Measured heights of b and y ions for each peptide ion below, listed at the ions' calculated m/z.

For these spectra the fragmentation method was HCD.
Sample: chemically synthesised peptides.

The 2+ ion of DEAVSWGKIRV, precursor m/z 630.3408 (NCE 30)
m/z: 118.086 | I: 186 y1
m/z: 245.077 | I: 627 b2
m/z: 274.187 | I: 78 y2
m/z: 316.114 | I: 882 b3
m/z: 379.737 | I: 32 y6++
m/z: 387.271 | I: 81 y3
m/z: 415.182 | I: 126 b4
m/z: 423.253 | I: 227 y7++
m/z: 472.787 | I: 174 y8++
m/z: 502.214 | I: 82 b5
m/z: 508.306 | I: 344 y9++
m/z: 572.388 | I: 398 y5
m/z: 572.827 | I: 164 y10++
m/z: 758.467 | I: 300 y6
m/z: 845.499 | I: 1000 y7
m/z: 944.568 | I: 171 y8
m/z: 1015.605 | I: 125 y9

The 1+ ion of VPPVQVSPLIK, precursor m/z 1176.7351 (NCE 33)
m/z: 147.113 | I: 70 y1
m/z: 197.128 | I: 349 b2
m/z: 260.197 | I: 250 y2
m/z: 294.181 | I: 464 b3
m/z: 393.250 | I: 156 b4
m/z: 470.334 | I: 765 y4
m/z: 521.308 | I: 1000 b5
m/z: 557.366 | I: 583 y5
m/z: 620.377 | I: 521 b6
m/z: 656.434 | I: 221 y6
m/z: 707.409 | I: 305 b7
m/z: 784.493 | I: 122 y7
m/z: 917.545 | I: 194 b9
m/z: 980.614 | I: 199 y9
m/z: 1030.630 | I: 151 b10
m/z: 1077.667 | I: 844 y10

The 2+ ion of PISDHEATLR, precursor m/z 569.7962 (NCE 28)
m/z: 175.119 | I: 134 y1
m/z: 211.144 | I: 432 b2
m/z: 288.203 | I: 28 y2
m/z: 298.176 | I: 122 b3
m/z: 363.698 | I: 167 y6++
m/z: 389.251 | I: 55 y3
m/z: 413.203 | I: 220 b4
m/z: 421.212 | I: 54 y7++
m/z: 426.198 | I: 10 b8++
m/z: 460.288 | I: 184 y4
m/z: 464.728 | I: 1000 y8++
m/z: 482.740 | I: 3 b9++
m/z: 521.270 | I: 555 y9++
m/z: 550.262 | I: 79 b5
m/z: 589.330 | I: 215 y5
m/z: 679.305 | I: 56 b6
m/z: 726.389 | I: 298 y6
m/z: 750.342 | I: 23 b7
m/z: 841.416 | I: 117 y7
m/z: 851.389 | I: 14 b8
m/z: 928.448 | I: 818 y8
m/z: 964.473 | I: 17 b9
m/z: 1041.532 | I: 84 y9

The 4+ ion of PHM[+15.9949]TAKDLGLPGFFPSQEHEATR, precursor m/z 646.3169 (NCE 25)
m/z: 175.119 | I: 9 y1
m/z: 235.119 | I: 73 b2
m/z: 307.156 | I: 15 y5++
m/z: 347.204 | I: 12 y3
m/z: 382.154 | I: 20 b3
m/z: 399.184 | I: 18 b7++
m/z: 450.214 | I: 14 y11+++
m/z: 455.726 | I: 51 b8++
m/z: 476.246 | I: 24 y4
m/z: 483.202 | I: 8 b4
m/z: 484.237 | I: 75 b9++
m/z: 501.572 | I: 831 y13+++
m/z: 527.749 | I: 167 y9++
m/z: 539.267 | I: 30 y14+++
m/z: 540.779 | I: 581 b10++
m/z: 554.239 | I: 36 b5
m/z: 589.305 | I: 41 b11++
m/z: 601.283 | I: 100 y10++
m/z: 613.305 | I: 38 y5
m/z: 617.816 | I: 31 b12++
m/z: 634.311 | I: 11 y17+++
m/z: 657.321 | I: 10 b18+++
m/z: 674.818 | I: 57 y11++
m/z: 682.334 | I: 33 b6
m/z: 691.350 | I: 40 b13++
m/z: 703.328 | I: 129 y12++
m/z: 734.371 | I: 26 y20+++
m/z: 742.348 | I: 26 y6
m/z: 751.855 | I: 1000 y13++
m/z: 764.884 | I: 32 b14++
m/z: 769.700 | I: 26 b21+++
m/z: 783.383 | I: 76 y21+++
m/z: 797.361 | I: 16 b7
m/z: 803.383 | I: 30 b22+++
m/z: 808.397 | I: 19 y14++
m/z: 829.069 | I: 13 y22+++
m/z: 836.908 | I: 28 y15++
m/z: 870.406 | I: 23 y7
m/z: 967.467 | I: 25 b9
m/z: 1054.491 | I: 85 y9
m/z: 1080.551 | I: 166 b10
m/z: 1201.560 | I: 12 y10

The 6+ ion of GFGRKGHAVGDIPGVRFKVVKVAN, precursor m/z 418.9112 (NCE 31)
m/z: 133.061 | I: 248 y1
m/z: 204.098 | I: 52 y2
m/z: 205.097 | I: 36 b2
m/z: 247.470 | I: 21 b7+++
m/z: 265.668 | I: 17 y5++
m/z: 271.149 | I: 10 b8+++
m/z: 303.166 | I: 38 y3
m/z: 304.172 | I: 152 b9+++
m/z: 315.203 | I: 23 y6++
m/z: 323.179 | I: 86 b10+++
m/z: 361.521 | I: 104 b11+++
m/z: 370.701 | I: 357 b7++
m/z: 379.250 | I: 42 y7++
m/z: 406.220 | I: 480 b8++
m/z: 418.220 | I: 18 b4
m/z: 431.261 | I: 184 y4
m/z: 438.607 | I: 506 y12+++
m/z: 455.754 | I: 174 b9++
m/z: 484.265 | I: 73 b10++
m/z: 530.330 | I: 195 y5
m/z: 530.835 | I: 10 y9++
m/z: 541.778 | I: 1000 b11++
m/z: 546.315 | I: 20 b5
m/z: 580.369 | I: 20 y10++
m/z: 598.320 | I: 109 b12++
m/z: 608.880 | I: 239 y11++
m/z: 629.398 | I: 23 y6
m/z: 657.406 | I: 431 y12++
m/z: 713.948 | I: 15 y13++
m/z: 740.395 | I: 20 b7

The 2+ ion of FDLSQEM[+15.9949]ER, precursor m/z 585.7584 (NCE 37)
m/z: 175.119 | I: 321 y1
m/z: 263.103 | I: 1000 b2
m/z: 304.162 | I: 135 y2
m/z: 354.653 | I: 16 y5++
m/z: 376.187 | I: 63 b3
m/z: 398.169 | I: 20 y6++
m/z: 451.197 | I: 168 y3
m/z: 463.219 | I: 20 b4
m/z: 580.240 | I: 295 y4
m/z: 708.298 | I: 308 y5
m/z: 795.330 | I: 716 y6
m/z: 908.414 | I: 216 y7
m/z: 1023.441 | I: 138 y8

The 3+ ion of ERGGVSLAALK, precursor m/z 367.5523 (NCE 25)
m/z: 147.113 | I: 315 y1
m/z: 201.639 | I: 29 y4++
m/z: 250.135 | I: 15 b5++
m/z: 258.181 | I: 37 y5++
m/z: 260.197 | I: 278 y2
m/z: 286.151 | I: 23 b2
m/z: 293.651 | I: 42 b6++
m/z: 301.697 | I: 18 y6++
m/z: 331.234 | I: 273 y3
m/z: 400.194 | I: 286 b4
m/z: 402.271 | I: 1000 y4
m/z: 499.262 | I: 422 b5
m/z: 515.355 | I: 259 y5
m/z: 586.294 | I: 501 b6
m/z: 602.387 | I: 281 y6
m/z: 699.378 | I: 137 b7

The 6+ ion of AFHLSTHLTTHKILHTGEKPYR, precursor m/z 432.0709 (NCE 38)
m/z: 175.119 | I: 627 y1
m/z: 218.121 | I: 137 y3++
m/z: 219.113 | I: 50 b2
m/z: 338.182 | I: 389 y2
m/z: 356.172 | I: 177 b3
m/z: 375.201 | I: 149 y6++
m/z: 425.725 | I: 109 y7++
m/z: 435.235 | I: 1000 y3
m/z: 469.256 | I: 60 b4
m/z: 494.254 | I: 108 y8++
m/z: 550.796 | I: 44 y9++
m/z: 556.288 | I: 64 b5
m/z: 563.330 | I: 263 y4
m/z: 692.373 | I: 106 y5
m/z: 749.394 | I: 235 y6
m/z: 850.442 | I: 233 y7

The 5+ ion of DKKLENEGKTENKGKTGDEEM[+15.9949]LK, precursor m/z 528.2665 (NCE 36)
m/z: 147.113 | I: 1000 y1
m/z: 244.129 | I: 435 b2
m/z: 260.197 | I: 323 y2
m/z: 307.679 | I: 160 b5++
m/z: 348.189 | I: 22 b9+++
m/z: 364.701 | I: 116 b6++
m/z: 372.224 | I: 160 b3
m/z: 381.872 | I: 61 b10+++
m/z: 390.676 | I: 26 y6++
m/z: 407.232 | I: 270 y3
m/z: 417.880 | I: 109 y11+++
m/z: 424.886 | I: 96 b11+++
m/z: 429.222 | I: 201 b7++
m/z: 455.894 | I: 732 y12+++
m/z: 457.733 | I: 129 b8++
m/z: 469.710 | I: 79 y8++
m/z: 485.308 | I: 125 b4
m/z: 521.780 | I: 248 b9++
m/z: 532.591 | I: 248 y14+++
m/z: 533.758 | I: 73 y9++
m/z: 536.275 | I: 389 y4
m/z: 562.269 | I: 626 y10++
m/z: 567.304 | I: 249 b15+++
m/z: 572.304 | I: 127 b10++
m/z: 575.289 | I: 160 y15+++
m/z: 594.296 | I: 747 y16+++
m/z: 614.351 | I: 224 b5
m/z: 619.994 | I: 56 b17+++
m/z: 626.316 | I: 302 y11++
m/z: 636.825 | I: 199 b11++
m/z: 637.311 | I: 329 y17+++
m/z: 665.317 | I: 279 y5
m/z: 675.325 | I: 296 y18+++
m/z: 683.338 | I: 192 y12++
m/z: 693.847 | I: 43 b12++
m/z: 701.350 | I: 119 b19+++
m/z: 718.339 | I: 131 y19+++
m/z: 744.364 | I: 199 b20+++
m/z: 747.859 | I: 62 y13++
m/z: 756.034 | I: 96 y20+++
m/z: 780.344 | I: 66 y6
m/z: 793.376 | I: 54 b21+++
m/z: 798.383 | I: 198 y14++
m/z: 837.366 | I: 134 y7
m/z: 857.436 | I: 40 b7
m/z: 890.941 | I: 49 y16++
m/z: 938.414 | I: 171 y8

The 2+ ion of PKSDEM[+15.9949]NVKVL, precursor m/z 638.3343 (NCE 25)
m/z: 132.102 | I: 5 y1
m/z: 226.155 | I: 175 b2
m/z: 231.170 | I: 99 y2
m/z: 313.187 | I: 18 b3
m/z: 359.265 | I: 108 y3
m/z: 409.671 | I: 8 b7++
m/z: 428.214 | I: 48 b4
m/z: 458.334 | I: 8 y4
m/z: 459.205 | I: 26 b8++
m/z: 523.253 | I: 385 b9++
m/z: 557.257 | I: 31 b5
m/z: 572.377 | I: 9 y5
m/z: 572.787 | I: 1000 b10++
m/z: 589.808 | I: 77 y10++
m/z: 704.292 | I: 14 b6
m/z: 719.412 | I: 17 y6
m/z: 818.335 | I: 21 b7
m/z: 848.455 | I: 36 y7
m/z: 917.403 | I: 209 b8
m/z: 963.482 | I: 18 y8
m/z: 1045.498 | I: 89 b9
m/z: 1050.514 | I: 182 y9
m/z: 1178.609 | I: 7 y10

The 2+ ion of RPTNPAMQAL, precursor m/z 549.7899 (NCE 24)
m/z: 132.102 | I: 216 y1
m/z: 203.139 | I: 341 y2
m/z: 283.656 | I: 64 b5++
m/z: 319.174 | I: 137 b6++
m/z: 331.198 | I: 129 y3
m/z: 384.695 | I: 157 b7++
m/z: 448.724 | I: 756 b8++
m/z: 462.238 | I: 73 y4
m/z: 469.252 | I: 180 b4
m/z: 484.243 | I: 1000 b9++
m/z: 630.328 | I: 81 y6
m/z: 637.342 | I: 396 b6
m/z: 768.382 | I: 422 b7
m/z: 896.441 | I: 516 b8
m/z: 967.478 | I: 204 b9

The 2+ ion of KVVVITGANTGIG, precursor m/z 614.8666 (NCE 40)
m/z: 189.123 | I: 925 y2
m/z: 228.171 | I: 333 b2
m/z: 246.145 | I: 105 y3
m/z: 327.239 | I: 791 b3
m/z: 347.193 | I: 66 y4
m/z: 426.307 | I: 849 b4
m/z: 492.298 | I: 110 b10++
m/z: 539.392 | I: 1000 b5
m/z: 640.439 | I: 421 b6
m/z: 697.461 | I: 611 b7
m/z: 768.498 | I: 955 b8
m/z: 882.541 | I: 403 b9
m/z: 983.588 | I: 67 b10
m/z: 1040.610 | I: 346 b11